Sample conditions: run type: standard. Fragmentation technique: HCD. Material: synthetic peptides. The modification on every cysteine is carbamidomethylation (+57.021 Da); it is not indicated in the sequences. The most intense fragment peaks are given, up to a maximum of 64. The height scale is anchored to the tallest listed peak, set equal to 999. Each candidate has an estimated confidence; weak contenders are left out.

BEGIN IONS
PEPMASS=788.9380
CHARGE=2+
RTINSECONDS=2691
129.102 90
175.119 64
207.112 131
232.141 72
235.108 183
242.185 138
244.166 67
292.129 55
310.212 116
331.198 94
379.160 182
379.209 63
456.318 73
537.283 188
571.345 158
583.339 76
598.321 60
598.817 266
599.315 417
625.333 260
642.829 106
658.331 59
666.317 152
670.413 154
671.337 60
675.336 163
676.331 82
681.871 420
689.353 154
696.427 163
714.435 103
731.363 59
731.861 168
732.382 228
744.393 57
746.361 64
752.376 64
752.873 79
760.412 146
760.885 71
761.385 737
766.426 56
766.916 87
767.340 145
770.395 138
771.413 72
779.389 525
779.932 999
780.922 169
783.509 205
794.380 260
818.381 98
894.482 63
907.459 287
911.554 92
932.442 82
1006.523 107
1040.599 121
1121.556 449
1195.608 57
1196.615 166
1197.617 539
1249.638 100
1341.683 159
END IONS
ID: ITLKDVLQEGTFGR - 99%
Theoretical neutral mass: 1575.8621 Da | Explained intensity: 41% | Bonds covered: 11 of 13 | Precursor neutral mass: 1575.861 Da
Fragment ions:
175.119  y1
232.141  y2
379.209  y3
537.283  y5
666.317  y6
794.380  y7
907.459  y8
1006.523  y9
1121.556  y10
1249.638  y11
625.333  y11^2
681.871  y12^2
456.318  b4
571.345  b5
670.413  b6
783.509  b7
911.554  b8
1040.599  b9
310.212  b3-H2O
779.932  parent-H2O^2
242.185  internal LK